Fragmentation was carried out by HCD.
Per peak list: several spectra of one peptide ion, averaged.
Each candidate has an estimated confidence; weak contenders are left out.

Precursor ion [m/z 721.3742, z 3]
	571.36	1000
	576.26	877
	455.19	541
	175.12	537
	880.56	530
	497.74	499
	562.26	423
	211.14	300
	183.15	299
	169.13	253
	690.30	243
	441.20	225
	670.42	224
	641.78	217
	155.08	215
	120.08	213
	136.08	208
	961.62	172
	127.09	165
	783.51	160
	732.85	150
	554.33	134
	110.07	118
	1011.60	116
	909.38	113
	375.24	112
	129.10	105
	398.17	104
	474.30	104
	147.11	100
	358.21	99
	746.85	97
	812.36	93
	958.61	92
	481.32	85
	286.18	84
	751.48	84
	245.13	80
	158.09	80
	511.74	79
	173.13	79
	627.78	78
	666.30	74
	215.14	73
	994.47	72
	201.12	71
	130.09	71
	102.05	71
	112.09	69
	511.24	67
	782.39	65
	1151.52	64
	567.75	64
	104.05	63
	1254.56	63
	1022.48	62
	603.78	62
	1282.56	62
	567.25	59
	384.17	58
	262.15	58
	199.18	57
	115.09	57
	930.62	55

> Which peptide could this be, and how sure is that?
{"GPLNVFENIEMPLVPVLSR + a potassium ion in place of a proton (+37.956 Da) (site open)": "firm"}

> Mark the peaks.
571.36 -> y5, 175.12 -> y1, 880.56 -> y8, 670.42 -> y6, 155.08 -> b2, 120.08 -> imm F, 127.09 -> a2, 783.51 -> y7, 554.33 -> y5-17, 1011.60 -> y9, 909.38 -> b8, 375.24 -> y3, 474.30 -> y4, 358.21 -> y3-17, 286.18 -> y5(2+), 245.13 -> y2-17, 158.09 -> y1-17, 994.47 -> a9, 102.05 -> imm E, 112.09 -> imm R-17, 1151.52 -> b10, 104.05 -> imm M, 1254.56 -> a11, 1022.48 -> b9, 1282.56 -> b11, 262.15 -> y2

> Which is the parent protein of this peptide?
DNA polymerase I (polA, P00582), residues 521 to 539.

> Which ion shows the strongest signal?
Peak m/z 571.36 -> y5: the last 5 residues (PVLSR), charge 1+.

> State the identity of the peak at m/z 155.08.
Peak at m/z 155.08, assigned b2: the first 2 residues (GP), charge 1+.